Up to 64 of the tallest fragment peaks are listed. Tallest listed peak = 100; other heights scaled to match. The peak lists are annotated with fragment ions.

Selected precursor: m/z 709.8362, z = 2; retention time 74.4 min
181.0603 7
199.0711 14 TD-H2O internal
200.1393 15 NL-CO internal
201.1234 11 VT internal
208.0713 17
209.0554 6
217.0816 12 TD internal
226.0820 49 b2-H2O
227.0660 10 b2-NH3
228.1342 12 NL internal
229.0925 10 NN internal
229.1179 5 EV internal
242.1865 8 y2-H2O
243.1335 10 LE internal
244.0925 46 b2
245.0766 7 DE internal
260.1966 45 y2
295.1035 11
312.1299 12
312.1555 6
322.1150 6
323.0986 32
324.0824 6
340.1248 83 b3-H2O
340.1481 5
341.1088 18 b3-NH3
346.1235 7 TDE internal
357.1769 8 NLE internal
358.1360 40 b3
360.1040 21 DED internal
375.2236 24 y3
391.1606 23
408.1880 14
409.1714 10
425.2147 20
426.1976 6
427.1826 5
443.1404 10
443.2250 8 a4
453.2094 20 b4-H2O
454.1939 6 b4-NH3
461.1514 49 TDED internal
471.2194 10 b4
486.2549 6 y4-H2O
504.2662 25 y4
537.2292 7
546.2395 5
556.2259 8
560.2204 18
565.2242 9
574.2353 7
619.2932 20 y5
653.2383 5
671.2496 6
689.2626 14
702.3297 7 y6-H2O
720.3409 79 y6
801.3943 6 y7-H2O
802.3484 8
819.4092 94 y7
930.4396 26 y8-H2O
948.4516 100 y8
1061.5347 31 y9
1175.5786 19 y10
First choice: ENNLEVTDEDIK (prob. 99%)
PTMs: none
Bonds covered: 9 of 11
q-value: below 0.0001
From protein: Trigger factor (tig, Q8KB57)

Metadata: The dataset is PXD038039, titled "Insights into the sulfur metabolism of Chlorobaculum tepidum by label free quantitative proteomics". Source species: Chlorobaculum tepidum TLS. Experimental condition: material: whole cell lysate; time: 20 hours post incubation. Protease for the digest: trypsin. Ion dissociation was performed by HCD.